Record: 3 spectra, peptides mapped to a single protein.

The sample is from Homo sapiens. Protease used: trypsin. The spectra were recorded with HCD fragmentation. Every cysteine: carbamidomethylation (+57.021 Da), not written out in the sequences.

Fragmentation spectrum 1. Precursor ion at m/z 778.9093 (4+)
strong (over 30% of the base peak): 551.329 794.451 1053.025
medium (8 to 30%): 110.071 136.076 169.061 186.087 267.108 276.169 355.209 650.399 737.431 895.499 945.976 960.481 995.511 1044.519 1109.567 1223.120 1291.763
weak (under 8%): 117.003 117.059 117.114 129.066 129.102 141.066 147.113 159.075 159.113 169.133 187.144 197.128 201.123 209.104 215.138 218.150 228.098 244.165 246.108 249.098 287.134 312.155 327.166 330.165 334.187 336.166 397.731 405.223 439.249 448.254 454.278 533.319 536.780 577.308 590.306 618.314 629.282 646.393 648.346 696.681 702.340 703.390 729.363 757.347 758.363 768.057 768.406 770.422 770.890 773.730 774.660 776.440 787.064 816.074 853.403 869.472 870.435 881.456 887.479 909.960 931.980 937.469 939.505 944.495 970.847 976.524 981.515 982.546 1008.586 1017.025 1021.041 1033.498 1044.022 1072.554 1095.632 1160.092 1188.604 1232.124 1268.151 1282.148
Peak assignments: imm H 110.071, y1-H2O 129.102, imm Y 136.076, internal TG-H2O 141.066, y1 147.113, internal TG 159.075, b2-NH3 169.061, internal VP-CO 169.133, b2 186.087, internal LT-CO 187.144, internal VP 197.128, y2-NH3 201.123, internal HA 209.104, internal LT 215.138, y2 218.150, internal TGS-H2O 228.098, internal TGS 246.108, y5 2+ 276.169, b3 287.134, internal DLT-H2O 312.155, internal DLT 330.165, internal PVH 334.187, y3 355.209, y8 2+ 397.731, internal TFR 405.223, y9-H2O 2+ 439.249, y9 2+ 448.254, y4 454.278, b10 2+ 536.780, y5 551.329, b5 590.306, b11 2+ 618.314, y6 650.399, b6 703.390, y7 737.431, b20 3+ 773.730, precursor-NH3 4+ 774.660, y8-H2O 776.440, y8 794.451, b8-H2O 869.472, b15 2+ 881.456, b8 887.479, y9 895.499, b16-NH3 2+ 937.469, y17 2+ 939.505, b9 944.495, b16 2+ 945.976, y26 3+ 976.524, b17 2+ 995.511, y10 1008.586, y18 2+ 1021.041, b18-H2O 2+ 1044.022, b18-NH3 2+ 1044.519, b18 2+ 1053.025, b10 1072.554, b19 2+ 1109.567, b20 2+ 1160.092, b21 2+ 1188.604, b22-H2O 2+ 1223.120, b22 2+ 1232.124
Assignment: GQTFRLPSGQYLQREEVDLTGSVPVHAK
Est. probability: 99%

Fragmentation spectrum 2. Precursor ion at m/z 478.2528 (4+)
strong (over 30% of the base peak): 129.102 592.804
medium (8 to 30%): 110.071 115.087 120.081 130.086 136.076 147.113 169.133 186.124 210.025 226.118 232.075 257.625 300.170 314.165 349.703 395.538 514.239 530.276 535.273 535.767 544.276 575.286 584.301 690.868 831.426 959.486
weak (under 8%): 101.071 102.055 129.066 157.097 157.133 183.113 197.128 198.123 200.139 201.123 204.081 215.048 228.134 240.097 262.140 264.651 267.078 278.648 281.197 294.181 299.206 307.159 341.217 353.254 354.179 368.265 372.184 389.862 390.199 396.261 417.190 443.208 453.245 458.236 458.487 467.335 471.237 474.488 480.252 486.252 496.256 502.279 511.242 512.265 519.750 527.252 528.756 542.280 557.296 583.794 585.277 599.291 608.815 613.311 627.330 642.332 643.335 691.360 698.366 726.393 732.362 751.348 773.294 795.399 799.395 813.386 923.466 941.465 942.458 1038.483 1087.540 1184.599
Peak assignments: imm Q 101.071, y1-H2O 129.102, y1-NH3 130.086, y1 147.113, internal PV-CO 169.133, internal GK 186.124, internal PV 197.128, internal PQ-CO 198.123, internal QV-CO 200.139, a2 204.081, internal PQ 226.118, internal QV 228.134, b2 232.075, y2 262.140, internal PVP 294.181, internal GKI 299.206, b6 2+ 314.165, internal PQQ 354.179, y3-H2O 372.184, y3 390.199, y10 3+ 395.538, internal GKIP 396.261, b4 417.190, internal VPQQ 453.245, y8-H2O 2+ 471.237, y8 2+ 480.252, a5 502.279, b5-H2O 512.265, b5 530.276, y9-H2O 2+ 535.273, y9-NH3 2+ 535.767, y9 2+ 544.276, y10-H2O 2+ 583.794, y10-NH3 2+ 584.301, y10 2+ 592.804, b6 627.330, y11 2+ 642.332, y12 2+ 690.868, b7 726.393, y6 732.362, y7 831.426, y8-H2O 941.465, y8-NH3 942.458, y8 959.486, y9 1087.540, y10 1184.599
Assignment: ACGKIPVPQQVARDQDK
Est. probability: 99%

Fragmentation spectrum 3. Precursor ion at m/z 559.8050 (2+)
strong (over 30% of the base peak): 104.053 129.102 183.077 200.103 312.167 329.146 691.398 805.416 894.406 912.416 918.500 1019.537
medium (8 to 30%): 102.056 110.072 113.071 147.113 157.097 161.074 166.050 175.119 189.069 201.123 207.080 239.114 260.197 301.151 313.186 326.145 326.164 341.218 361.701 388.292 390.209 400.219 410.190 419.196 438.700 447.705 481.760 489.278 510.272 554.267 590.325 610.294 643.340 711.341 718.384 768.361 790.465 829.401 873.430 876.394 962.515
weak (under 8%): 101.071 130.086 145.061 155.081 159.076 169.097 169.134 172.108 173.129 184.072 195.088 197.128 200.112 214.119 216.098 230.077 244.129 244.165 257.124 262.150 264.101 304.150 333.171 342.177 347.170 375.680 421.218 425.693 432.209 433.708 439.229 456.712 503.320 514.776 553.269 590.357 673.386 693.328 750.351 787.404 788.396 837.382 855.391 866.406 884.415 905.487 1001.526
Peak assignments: a2 129.102, y1-NH3 130.086, y1 147.113, b2 157.097, b3 214.119, internal GGD 230.077, y2 260.197, a4 301.151, b4 329.146, y3 388.292, internal TSDK 432.209, y9 2+ 481.760, y4 503.320, y10 2+ 510.272, y5 590.357, y6-H2O 673.386, y6 691.398, y7 790.465, y8 905.487, y9 962.515, y10-H2O 1001.526, y10 1019.537
Assignment: VGGDVTSDKLK
Est. probability: 99%

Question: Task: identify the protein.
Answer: Leucine--tRNA ligase, mitochondrial (LARS2, Q15031).

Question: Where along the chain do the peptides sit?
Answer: VGGDVTSDKLK (435-445), GQTFRLPSGQYLQREEVDLTGSVPVHAK (601-628), ACGKIPVPQQVARDQDK (849-865).

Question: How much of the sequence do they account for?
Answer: Coverage: 56 of 903 residues, 6%.